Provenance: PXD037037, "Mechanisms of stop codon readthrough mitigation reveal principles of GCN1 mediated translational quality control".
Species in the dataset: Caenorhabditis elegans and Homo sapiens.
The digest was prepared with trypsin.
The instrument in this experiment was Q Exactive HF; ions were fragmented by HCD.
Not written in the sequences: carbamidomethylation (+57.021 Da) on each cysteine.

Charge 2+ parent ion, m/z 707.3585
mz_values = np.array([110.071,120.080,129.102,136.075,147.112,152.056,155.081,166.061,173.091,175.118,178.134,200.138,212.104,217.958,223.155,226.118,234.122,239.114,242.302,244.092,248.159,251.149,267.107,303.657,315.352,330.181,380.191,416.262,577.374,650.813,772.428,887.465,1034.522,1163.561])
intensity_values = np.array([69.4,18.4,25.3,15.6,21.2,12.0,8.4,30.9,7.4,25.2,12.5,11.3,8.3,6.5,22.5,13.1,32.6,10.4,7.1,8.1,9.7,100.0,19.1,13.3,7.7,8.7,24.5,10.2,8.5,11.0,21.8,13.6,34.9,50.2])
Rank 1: LHEFDEQVAAVR (99%)
Modifications: none
Theoretical neutral mass: 1412.7048 Da
Mass error: -1.7 ppm
Share of listed intensity explained: 62%
Bonds covered: 7 of 11
Protein match: E3 ubiquitin-protein ligase HERC2 (HERC2, O95714)
Protein positions: 4639-4650
Organism: Homo sapiens
Fragment assignments:
- imm(H), 110.071
- imm(F), 120.080
- y1, 175.118
- a2, 223.155
- HE-CO internal, 239.114
- b2, 251.149
- HE internal, 267.107
- b3, 380.191
- y4, 416.262
- y11(2+), 650.813
- y7, 772.428
- y8, 887.465
- y9, 1034.522
- y10, 1163.561